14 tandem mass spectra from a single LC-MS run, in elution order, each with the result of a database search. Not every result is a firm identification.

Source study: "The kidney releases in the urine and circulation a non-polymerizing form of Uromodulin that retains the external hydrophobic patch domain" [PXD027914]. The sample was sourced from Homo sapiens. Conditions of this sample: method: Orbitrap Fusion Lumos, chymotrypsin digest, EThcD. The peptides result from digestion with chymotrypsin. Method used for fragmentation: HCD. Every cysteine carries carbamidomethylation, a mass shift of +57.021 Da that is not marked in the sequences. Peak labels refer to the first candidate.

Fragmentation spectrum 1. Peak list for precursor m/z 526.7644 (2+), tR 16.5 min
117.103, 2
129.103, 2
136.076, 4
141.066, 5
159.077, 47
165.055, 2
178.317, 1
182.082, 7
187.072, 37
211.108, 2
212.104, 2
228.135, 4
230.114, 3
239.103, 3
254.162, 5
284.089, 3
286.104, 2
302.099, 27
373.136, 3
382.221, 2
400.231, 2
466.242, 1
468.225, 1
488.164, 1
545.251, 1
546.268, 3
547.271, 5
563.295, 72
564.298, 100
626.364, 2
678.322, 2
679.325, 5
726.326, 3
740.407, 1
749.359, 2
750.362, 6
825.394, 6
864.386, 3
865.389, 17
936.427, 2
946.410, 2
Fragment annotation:
136.076  immonium Y
182.082  y1
211.108  b2-NH3
228.135  b2
239.103  y2
726.326  y7
825.394  y8
936.427  y9-NH3
Possible sequences: {"VQVKACAGGY": "90%"}
Monoisotopic mass: 1051.5121 Da | Measured neutral mass: 1051.514 Da

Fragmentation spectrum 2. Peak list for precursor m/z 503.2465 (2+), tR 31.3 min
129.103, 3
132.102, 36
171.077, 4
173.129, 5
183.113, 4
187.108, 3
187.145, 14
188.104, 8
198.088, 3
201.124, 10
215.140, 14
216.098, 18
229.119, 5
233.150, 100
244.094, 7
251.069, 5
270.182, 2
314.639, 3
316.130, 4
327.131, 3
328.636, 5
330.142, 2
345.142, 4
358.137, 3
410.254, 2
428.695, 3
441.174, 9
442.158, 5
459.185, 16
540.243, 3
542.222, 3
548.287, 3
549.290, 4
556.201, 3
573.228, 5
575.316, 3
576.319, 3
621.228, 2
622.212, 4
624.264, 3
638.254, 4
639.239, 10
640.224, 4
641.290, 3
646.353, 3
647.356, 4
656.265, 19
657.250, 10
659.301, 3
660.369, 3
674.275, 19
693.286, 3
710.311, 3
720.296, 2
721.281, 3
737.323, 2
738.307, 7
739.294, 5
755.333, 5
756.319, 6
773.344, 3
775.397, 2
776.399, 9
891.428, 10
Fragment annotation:
132.102  y1
173.129  int TV-CO
183.113  int TV-H2O
188.104  a2
198.088  b2-H2O
201.124  int TV
215.140  y2-H2O
216.098  b2
233.150  y2
244.094  int NE
327.131  int TNE-H2O
330.142  b3
345.142  int TNE
358.137  int NEN
441.174  b4-H2O
442.158  b4-NH3
459.185  b4
556.201  b5-NH3
573.228  b5
656.265  b6-H2O
657.250  b6-NH3
674.275  b6
755.333  b7-H2O
756.319  b7-NH3
773.344  b7
Possible sequences: {"NTNENTVTL": "99%"}
Monoisotopic mass: 1004.4775 Da | Measured neutral mass: 1004.478 Da

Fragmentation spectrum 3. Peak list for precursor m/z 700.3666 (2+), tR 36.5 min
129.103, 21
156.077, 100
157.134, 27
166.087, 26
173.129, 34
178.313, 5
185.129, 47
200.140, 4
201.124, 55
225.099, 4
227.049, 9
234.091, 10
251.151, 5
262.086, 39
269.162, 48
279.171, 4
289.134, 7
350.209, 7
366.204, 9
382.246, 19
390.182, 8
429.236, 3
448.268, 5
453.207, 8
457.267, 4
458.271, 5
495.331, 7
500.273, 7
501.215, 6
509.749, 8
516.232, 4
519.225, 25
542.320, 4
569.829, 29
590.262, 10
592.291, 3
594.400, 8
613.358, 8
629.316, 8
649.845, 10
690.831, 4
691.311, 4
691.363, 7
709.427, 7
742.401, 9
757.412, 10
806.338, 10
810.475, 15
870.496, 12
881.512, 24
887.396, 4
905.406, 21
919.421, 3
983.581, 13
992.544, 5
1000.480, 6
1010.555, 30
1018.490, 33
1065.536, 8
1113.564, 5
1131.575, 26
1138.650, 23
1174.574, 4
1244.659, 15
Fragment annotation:
156.077  y1
234.091  a2
251.151  y2-H2O
262.086  b2
269.162  y2
289.134  int CK
382.246  y3
390.182  b3
429.236  int TDVI
453.207  b8++
495.331  y4
501.215  b4-H2O
509.749  b9++
519.225  b4
569.829  y10++
590.262  b5
594.400  y5
649.845  y11++
691.311  b6
691.363  prec-H2O++
709.427  y6
806.338  b7
810.475  y7
881.512  y8
887.396  b8-H2O
905.406  b8
992.544  y9-H2O
1000.480  b9-H2O
1010.555  y9
1018.490  b9
1113.564  b10-H2O
1131.575  b10
1138.650  y10
1244.659  b11
Possible sequences: {"TCKEATDVIIIH": "99%"}
Monoisotopic mass: 1398.7177 Da | Measured neutral mass: 1398.719 Da

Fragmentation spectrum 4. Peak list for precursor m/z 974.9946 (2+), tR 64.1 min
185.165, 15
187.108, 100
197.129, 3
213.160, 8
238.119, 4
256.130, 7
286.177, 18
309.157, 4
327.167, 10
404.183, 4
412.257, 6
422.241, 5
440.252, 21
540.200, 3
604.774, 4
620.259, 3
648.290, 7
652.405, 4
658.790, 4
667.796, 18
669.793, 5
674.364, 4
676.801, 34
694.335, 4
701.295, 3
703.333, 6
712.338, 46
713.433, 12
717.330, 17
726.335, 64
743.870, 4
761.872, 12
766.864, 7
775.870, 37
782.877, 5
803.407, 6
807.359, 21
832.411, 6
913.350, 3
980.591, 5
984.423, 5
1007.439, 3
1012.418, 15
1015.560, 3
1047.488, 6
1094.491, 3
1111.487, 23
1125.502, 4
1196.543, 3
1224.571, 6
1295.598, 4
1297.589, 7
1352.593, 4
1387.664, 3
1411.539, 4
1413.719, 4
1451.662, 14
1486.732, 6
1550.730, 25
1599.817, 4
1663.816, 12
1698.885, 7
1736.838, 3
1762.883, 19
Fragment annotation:
185.165  a2
187.108  y2
213.160  b2
238.119  int PGT-H2O
256.130  int PGT
286.177  y3
327.167  int PGTA
440.252  int PGTAL
652.405  b7
782.877  b16++
832.411  b17++
1015.560  b10
1297.589  y13
1599.817  b17-CH4SO
1663.816  b17
1698.885  b18-CH4SO
1736.838  y18
1762.883  b18
Possible sequences: {"LVPGTALPHEGSM[Oxidation]NSGVVPA": "90%"}
Monoisotopic mass: 1947.9724 Da | Measured neutral mass: 1947.975 Da

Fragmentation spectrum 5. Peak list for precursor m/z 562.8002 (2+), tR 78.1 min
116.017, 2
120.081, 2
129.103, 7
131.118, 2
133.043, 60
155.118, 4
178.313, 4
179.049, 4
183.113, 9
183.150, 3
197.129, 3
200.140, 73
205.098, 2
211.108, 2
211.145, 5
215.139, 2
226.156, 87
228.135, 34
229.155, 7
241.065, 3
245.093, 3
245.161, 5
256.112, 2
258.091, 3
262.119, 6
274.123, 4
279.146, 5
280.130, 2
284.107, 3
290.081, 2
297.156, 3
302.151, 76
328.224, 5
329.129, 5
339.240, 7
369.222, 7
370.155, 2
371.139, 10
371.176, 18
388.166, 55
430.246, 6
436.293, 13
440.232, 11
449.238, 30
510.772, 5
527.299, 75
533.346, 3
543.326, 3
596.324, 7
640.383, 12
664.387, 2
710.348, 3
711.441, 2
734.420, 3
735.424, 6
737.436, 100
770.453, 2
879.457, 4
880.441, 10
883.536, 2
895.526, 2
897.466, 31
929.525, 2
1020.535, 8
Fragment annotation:
133.043  immonium C(cam)
183.150  int PL-CO
200.140  a2
205.098  y1
211.108  b2-NH3
211.145  int PL
226.156  int PK
228.135  b2
258.091  int CP
274.123  int LC
302.151  y2
339.240  int LPK
369.222  y6++
370.155  b3-H2O
371.139  b3-NH3
371.176  int LCP
388.166  b3
430.246  y3
436.293  int PLPK
449.238  y7++
527.299  y4
533.346  int PLPKP
640.383  y5
737.436  y6
880.441  y7-NH3
897.466  y7
Possible sequences: {"NLCPLPKPW": "99%"}
Monoisotopic mass: 1123.5848 Da | Measured neutral mass: 1123.586 Da

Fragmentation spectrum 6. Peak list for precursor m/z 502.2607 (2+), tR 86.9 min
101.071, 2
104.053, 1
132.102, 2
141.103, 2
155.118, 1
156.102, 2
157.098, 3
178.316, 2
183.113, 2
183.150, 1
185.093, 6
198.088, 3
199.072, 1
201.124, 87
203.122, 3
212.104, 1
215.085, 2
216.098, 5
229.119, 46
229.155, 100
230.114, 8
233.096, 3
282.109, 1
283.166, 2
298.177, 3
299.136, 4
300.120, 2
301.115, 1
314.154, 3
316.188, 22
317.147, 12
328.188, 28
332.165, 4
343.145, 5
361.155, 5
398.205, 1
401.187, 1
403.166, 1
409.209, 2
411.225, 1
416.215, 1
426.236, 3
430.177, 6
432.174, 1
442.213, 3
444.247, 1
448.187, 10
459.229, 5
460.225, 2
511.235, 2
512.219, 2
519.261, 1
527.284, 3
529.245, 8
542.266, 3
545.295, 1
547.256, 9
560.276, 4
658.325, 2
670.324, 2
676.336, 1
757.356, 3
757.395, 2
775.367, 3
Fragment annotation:
101.071  immonium Q
104.053  immonium M
132.102  y1
157.098  int SP-CO
185.093  int SP
198.088  int QS-H2O
201.124  a2
212.104  int TQ-H2O
215.085  int MT-H2O
216.098  int QS
229.119  b2
229.155  y2
230.114  int TQ
233.096  int MT
298.177  y3-H2O
299.136  int TQS-H2O
314.154  int VMT-H2O
316.188  y3
317.147  int TQS
328.188  b3
332.165  int VMT
343.145  int MTQ-H2O
361.155  int MTQ
426.236  y4-H2O
444.247  y4
448.187  int MTQS
459.229  b4
460.225  int VMTQ
527.284  y5-H2O
542.266  b5-H2O
545.295  y5
560.276  b5
658.325  y6-H2O
670.324  b6-H2O
676.336  y6
757.356  b7-H2O
757.395  y7-H2O
775.367  b7
Possible sequences: {"DIVMTQSPL": "99%"}
Monoisotopic mass: 1002.5056 Da | Measured neutral mass: 1002.507 Da

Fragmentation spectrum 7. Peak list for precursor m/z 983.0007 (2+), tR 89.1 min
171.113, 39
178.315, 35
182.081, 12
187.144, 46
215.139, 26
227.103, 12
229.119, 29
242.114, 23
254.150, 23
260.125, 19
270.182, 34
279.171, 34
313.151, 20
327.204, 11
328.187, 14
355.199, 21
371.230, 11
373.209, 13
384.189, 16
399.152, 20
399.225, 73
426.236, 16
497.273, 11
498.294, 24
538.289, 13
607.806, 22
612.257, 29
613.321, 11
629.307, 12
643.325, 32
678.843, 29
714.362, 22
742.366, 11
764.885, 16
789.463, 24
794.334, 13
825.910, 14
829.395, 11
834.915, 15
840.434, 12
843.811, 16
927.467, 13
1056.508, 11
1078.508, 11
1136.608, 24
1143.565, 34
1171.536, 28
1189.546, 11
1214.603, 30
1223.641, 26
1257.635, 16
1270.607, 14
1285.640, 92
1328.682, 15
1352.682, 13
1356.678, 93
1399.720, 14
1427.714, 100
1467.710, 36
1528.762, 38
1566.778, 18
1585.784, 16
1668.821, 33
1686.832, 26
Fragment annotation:
171.113  b2
187.144  int TI-CO
215.139  int TI
229.119  int VE
242.114  int TGT-H2O
260.125  int TGT
270.182  b3
279.171  y2
328.187  int VVE
371.230  a4
373.209  int TGTI
399.225  b4
498.294  b5
538.289  y5
607.806  b12++
613.321  b6
643.325  b13++
678.843  b14++
714.362  b15++
742.366  b7
764.885  b16++
829.395  b8
834.915  b18-H2O++
1136.608  y12
1143.565  b11
1214.603  b12
1223.641  y13
1285.640  b13
1328.682  a14
1352.682  y14
1356.678  b14
1399.720  a15
1427.714  b15
1467.710  y15
1528.762  b16
1566.778  y16
1585.784  b17
1668.821  b18-H2O
1686.832  b18
Possible sequences: {"AVVEVDESGTRAAAATGTIF": "99%"}
Monoisotopic mass: 1963.9851 Da | Measured neutral mass: 1963.987 Da

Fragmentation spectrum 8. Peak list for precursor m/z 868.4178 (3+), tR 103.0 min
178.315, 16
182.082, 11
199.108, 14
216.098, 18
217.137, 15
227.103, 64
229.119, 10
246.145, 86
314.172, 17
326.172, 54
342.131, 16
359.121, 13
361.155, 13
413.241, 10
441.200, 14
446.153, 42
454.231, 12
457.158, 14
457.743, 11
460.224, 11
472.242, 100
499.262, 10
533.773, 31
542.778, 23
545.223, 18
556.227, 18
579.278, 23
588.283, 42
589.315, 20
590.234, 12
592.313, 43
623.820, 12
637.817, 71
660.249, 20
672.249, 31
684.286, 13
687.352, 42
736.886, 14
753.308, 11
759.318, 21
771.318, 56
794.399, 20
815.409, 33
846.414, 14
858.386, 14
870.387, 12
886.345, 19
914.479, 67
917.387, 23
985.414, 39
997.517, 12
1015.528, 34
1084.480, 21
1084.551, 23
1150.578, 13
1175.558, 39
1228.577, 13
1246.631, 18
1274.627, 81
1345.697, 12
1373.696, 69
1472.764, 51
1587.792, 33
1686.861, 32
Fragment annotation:
199.108  int TP
216.098  int SQ
217.137  a2
227.103  int PE
229.119  y2-NH3
246.145  y2
314.172  int VVD
326.172  int PEV
342.131  int DPE
359.121  int QDD
361.155  int VTC
413.241  int VVVD
441.200  int DPEV
446.153  int SQDD
454.231  y4-H2O
457.158  int DDPE
457.743  b8++
460.224  int VTCV
472.242  y4
499.262  b9-H2O++
579.278  b10-H2O++
588.283  b10++
589.315  b5
637.817  b11++
684.286  y6-H2O
687.352  b12++
736.886  b13++
794.399  b14++
815.409  b7
914.479  b8
917.387  y8
997.517  b9-H2O
1015.528  b9
1175.558  b10
1246.631  a11
1274.627  b11
1345.697  a12
1373.696  b12
1472.764  b13
1587.792  b14
1686.861  b15
Possible sequences: {"MISRTPEVTCVVVDVSQDDPEVQ": "99%"}
Monoisotopic mass: 2602.2255 Da | Measured neutral mass: 2602.232 Da

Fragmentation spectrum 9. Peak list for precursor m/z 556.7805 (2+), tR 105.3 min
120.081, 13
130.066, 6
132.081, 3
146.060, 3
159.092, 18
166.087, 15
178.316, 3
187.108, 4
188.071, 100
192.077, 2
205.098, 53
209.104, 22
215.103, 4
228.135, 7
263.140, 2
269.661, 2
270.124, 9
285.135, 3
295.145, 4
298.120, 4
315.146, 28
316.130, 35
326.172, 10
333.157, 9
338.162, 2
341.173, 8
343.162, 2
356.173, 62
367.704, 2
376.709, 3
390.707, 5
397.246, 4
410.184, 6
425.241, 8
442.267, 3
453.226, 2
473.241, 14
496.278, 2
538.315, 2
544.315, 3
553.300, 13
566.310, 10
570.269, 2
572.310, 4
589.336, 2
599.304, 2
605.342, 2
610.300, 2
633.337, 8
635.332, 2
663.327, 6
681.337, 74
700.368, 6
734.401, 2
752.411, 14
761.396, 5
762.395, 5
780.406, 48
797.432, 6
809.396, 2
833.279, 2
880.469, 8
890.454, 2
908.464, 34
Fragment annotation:
120.081  immonium F
159.092  immonium W
187.108  int DV-CO
205.098  y1
209.104  b2
215.103  int DV
228.135  int VQ
285.135  int HF
315.146  y2-H2O
316.130  y2-NH3
326.172  int PLD
333.157  y2
338.162  b3-H2O
341.173  b6++
343.162  int DVQ
356.173  b3
390.707  b7++
425.241  int PLDV
453.226  b4
473.241  int FPLD
538.315  a5
553.300  int PLDVQ
566.310  b5
663.327  b6-H2O
681.337  b6
752.411  a7
762.395  b7-H2O
780.406  b7
880.469  a8
890.454  b8-H2O
908.464  b8
Possible sequences: {"AHFPLDVQW": "99%"}
Monoisotopic mass: 1111.5451 Da | Measured neutral mass: 1111.546 Da

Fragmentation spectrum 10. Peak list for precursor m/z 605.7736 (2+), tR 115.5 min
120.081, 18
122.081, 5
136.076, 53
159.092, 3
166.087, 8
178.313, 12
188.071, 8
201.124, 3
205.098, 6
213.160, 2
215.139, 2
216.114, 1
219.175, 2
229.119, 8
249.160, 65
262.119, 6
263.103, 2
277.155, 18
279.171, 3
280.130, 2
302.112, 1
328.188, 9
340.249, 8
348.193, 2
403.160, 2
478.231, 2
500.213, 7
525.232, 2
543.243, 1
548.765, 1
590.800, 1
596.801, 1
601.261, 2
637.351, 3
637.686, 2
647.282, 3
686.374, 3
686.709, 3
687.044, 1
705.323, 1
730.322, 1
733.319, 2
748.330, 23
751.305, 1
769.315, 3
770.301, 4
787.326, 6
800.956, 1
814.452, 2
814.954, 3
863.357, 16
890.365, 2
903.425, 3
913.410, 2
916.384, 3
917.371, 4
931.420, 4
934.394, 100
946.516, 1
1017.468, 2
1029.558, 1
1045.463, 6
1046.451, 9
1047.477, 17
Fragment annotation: no ion series assigned
Possible sequences: no reliable match
Measured neutral mass: 1209.533 Da

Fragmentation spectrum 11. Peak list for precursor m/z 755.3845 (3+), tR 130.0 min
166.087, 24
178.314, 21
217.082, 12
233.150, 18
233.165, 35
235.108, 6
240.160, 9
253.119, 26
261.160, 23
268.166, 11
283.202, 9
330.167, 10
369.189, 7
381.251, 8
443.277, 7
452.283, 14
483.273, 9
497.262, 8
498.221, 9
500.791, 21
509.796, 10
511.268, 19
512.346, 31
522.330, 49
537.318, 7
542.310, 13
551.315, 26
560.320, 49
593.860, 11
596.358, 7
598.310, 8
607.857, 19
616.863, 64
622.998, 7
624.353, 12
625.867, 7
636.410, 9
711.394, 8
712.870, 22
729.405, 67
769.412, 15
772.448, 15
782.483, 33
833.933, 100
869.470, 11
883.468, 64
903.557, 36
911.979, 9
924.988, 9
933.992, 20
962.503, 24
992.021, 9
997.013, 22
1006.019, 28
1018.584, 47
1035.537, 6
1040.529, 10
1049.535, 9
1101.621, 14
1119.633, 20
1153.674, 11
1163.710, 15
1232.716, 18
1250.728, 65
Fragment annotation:
166.087  y1
235.108  y2-H2O
253.119  y2
268.166  int GLP
330.167  int EVT
369.189  b3
498.221  y5
712.870  b13++
769.412  b14++
833.933  b15++
883.468  b16++
924.988  b17-H2O++
933.992  b17++
962.503  b18++
997.013  b19-H2O++
1006.019  b19++
1040.529  b20-H2O++
1049.535  b20++
Possible sequences: {"RPDAFGGLPRLEDLEVTGSSF at M+1": "90%"}
Monoisotopic mass: 2262.1281 Da | Measured neutral mass: 2263.132 Da (M+1 peak)

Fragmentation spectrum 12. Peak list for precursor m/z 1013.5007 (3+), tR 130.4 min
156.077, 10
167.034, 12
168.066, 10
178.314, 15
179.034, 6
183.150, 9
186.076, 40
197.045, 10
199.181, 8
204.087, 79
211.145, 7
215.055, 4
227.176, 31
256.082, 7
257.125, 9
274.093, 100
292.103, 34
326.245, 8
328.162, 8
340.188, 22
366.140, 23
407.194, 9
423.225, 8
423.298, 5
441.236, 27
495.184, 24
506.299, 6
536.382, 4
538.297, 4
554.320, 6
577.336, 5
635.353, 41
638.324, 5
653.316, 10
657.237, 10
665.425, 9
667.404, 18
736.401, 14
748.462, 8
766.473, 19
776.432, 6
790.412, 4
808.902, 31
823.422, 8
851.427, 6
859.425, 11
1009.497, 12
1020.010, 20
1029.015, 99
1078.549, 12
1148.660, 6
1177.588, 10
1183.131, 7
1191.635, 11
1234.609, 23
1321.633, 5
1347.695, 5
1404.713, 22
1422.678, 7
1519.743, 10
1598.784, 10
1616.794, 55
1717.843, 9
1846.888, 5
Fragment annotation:
407.194  y7++
1009.497  y9
1177.588  y11
1234.609  y12
1347.695  y13
1846.888  y17-NH3
Possible sequences: {"TCSCPAGRGGAVCEKVLGAPVPAFEGRSF at M+1": "60%", "ERSLTGTWDLSM[Oxidation]LHRWSWRTGPGRH": "5%", "none of these": "35%"}
More than one peptide fits the precursor and some of the fragments.
Measured neutral mass: 3037.480 Da (M+1 peak)

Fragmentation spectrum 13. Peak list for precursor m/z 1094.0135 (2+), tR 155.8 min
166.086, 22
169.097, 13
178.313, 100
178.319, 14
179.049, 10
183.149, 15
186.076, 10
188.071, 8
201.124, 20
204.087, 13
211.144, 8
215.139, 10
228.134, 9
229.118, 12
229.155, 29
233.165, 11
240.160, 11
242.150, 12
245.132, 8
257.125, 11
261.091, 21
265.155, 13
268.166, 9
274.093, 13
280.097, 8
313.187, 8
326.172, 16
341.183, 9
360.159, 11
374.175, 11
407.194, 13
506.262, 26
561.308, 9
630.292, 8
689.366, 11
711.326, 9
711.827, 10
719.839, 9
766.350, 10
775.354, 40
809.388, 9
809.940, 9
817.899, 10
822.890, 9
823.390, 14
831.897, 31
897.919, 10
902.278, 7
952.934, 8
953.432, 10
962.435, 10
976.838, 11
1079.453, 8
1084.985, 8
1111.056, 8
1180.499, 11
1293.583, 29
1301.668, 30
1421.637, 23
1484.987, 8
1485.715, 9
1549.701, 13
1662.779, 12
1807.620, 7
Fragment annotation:
166.086  y1
242.150  int LGA
265.155  y2
360.159  int MEV
374.175  int LME
561.308  b5
689.366  b7
711.326  b13++
711.827  b13++ 13C
766.350  b14-H2O++
775.354  b14++
822.890  b15-H2O++
823.390  b15-NH3++
831.897  b15++
952.934  b17-H2O++
953.432  b17-NH3++
1079.453  b10
1180.499  b11
1293.583  b12
1421.637  b13
1549.701  b14
1662.779  b15
Possible sequences: {"AM[Oxidation]TKLGACN[Deamidated]DTLQQLMEVF": "95%"}
Monoisotopic mass: 2186.0058 Da | Measured neutral mass: 2186.012 Da

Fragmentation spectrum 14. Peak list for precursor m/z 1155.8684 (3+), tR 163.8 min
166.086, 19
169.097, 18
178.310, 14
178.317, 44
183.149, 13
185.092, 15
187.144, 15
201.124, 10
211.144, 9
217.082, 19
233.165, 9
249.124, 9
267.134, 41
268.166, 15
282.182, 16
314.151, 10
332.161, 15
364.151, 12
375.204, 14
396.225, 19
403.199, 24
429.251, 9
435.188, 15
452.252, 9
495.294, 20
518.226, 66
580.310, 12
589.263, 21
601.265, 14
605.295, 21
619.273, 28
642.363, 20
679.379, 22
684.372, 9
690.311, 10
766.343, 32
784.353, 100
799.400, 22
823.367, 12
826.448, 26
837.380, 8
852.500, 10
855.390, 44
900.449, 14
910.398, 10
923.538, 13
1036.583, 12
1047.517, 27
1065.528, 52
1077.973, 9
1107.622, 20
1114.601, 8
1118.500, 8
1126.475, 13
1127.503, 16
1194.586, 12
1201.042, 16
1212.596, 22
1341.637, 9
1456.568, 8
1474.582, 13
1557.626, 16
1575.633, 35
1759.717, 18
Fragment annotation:
166.086  y1
169.097  int AP
183.149  int PI-CO
185.092  int PS
211.144  int PI
217.082  int SE
249.124  y2-H2O
267.134  y2
268.166  int PGI
282.182  int PIA
314.151  int PSF-H2O
332.161  int PSF
364.151  y3-H2O
375.204  int QVF
396.225  int PGIQ
403.199  int APSF
429.251  int FPIA
435.188  y4-H2O
452.252  int PSPGI
495.294  int PGIQV
518.226  int PSFAD
580.310  int PSPGIQ
605.295  b5
619.273  int PSFADT
642.363  int PGIQVF
766.343  y7-H2O
784.353  y7
823.367  b7
837.380  y8-H2O
855.390  y8
910.398  b8
1047.517  y10-H2O
1065.528  y10
1077.973  b20++
1118.500  b21-H2O++
1126.475  b10
1127.503  b21++
1194.586  y11-H2O
1201.042  b22++
1212.596  y11
1341.637  b25++
1456.568  b13-H2O
1474.582  b13
1557.626  b14-H2O
1575.633  b14
1759.717  b16
Possible sequences: {"FDKN[Deamidated]VSMSSECSTTPSPGIQVFPIAPSFADTF": "85%", "none of these": "15%"}
Monoisotopic mass: 3464.5792 Da | Measured neutral mass: 3464.583 Da